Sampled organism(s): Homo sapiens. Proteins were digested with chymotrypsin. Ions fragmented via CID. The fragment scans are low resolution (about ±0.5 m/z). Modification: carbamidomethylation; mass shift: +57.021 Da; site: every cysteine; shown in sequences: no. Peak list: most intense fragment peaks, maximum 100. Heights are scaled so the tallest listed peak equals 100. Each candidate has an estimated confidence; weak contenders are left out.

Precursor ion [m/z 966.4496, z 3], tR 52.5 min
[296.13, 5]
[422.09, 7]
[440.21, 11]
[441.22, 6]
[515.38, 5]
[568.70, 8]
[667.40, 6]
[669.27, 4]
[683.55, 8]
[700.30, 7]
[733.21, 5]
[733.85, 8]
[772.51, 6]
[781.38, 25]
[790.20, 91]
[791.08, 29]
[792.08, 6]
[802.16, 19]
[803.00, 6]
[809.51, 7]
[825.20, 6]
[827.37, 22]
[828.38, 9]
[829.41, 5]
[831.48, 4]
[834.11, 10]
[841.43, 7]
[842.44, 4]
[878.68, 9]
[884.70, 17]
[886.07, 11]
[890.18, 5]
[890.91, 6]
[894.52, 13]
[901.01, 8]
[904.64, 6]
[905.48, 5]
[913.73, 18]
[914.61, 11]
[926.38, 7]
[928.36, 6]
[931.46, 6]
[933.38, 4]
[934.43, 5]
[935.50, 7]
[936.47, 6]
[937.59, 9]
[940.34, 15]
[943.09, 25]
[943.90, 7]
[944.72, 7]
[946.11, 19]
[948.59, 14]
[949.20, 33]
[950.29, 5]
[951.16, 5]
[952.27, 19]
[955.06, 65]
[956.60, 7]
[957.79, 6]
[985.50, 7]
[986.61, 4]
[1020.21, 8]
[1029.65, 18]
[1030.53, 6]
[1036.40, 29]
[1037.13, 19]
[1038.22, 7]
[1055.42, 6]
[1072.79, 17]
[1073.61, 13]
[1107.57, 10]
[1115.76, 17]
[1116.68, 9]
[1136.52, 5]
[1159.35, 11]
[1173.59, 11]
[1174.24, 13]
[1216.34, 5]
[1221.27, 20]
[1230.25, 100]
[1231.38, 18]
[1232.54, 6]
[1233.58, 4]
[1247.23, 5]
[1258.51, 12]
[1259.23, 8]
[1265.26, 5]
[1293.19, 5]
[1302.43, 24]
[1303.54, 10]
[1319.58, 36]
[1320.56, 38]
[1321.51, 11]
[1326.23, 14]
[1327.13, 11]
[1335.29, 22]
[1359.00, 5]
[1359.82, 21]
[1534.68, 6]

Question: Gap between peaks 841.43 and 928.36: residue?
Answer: Observed difference: 86.93. Matching residue: serine (S). Residue mass: 87.03.

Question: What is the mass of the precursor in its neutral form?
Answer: The expression (m/z − 1.00728) × 3 evaluates to 2896.327 Da.

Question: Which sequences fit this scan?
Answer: TQPPSASGTPGQRVTISCSGSSSNIGSNY (near certain, 99%)

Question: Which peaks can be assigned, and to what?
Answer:
- y2, 296.13
- y4, 440.21
- y6, 667.40
- b7, 669.27
- b16(2+), 790.20
- b9-H2O, 809.51
- b9, 827.37
- b9+i, 828.38
- y8, 841.43
- y8+i, 842.44
- y17-H2O(2+), 886.07
- b18(2+), 913.73
- y9, 928.36
- b21-H2O(2+), 1020.21
- y20(2+), 1036.40
- b22(2+), 1072.79
- b26(2+), 1258.51
- y13, 1319.58

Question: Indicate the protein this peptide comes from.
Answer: Immunoglobulin lambda variable 1-47 (IGLV1-47, P01700), residues 24 to 52.

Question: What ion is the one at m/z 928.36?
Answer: The peak at m/z 928.36 belongs to y9, i.e. the last 9 residues (SSSNIGSNY), charge 1+.

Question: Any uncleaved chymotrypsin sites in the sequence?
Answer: No missed cleavages.

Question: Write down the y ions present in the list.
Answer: y2, y4, y6, y8, y9, y13 and y20.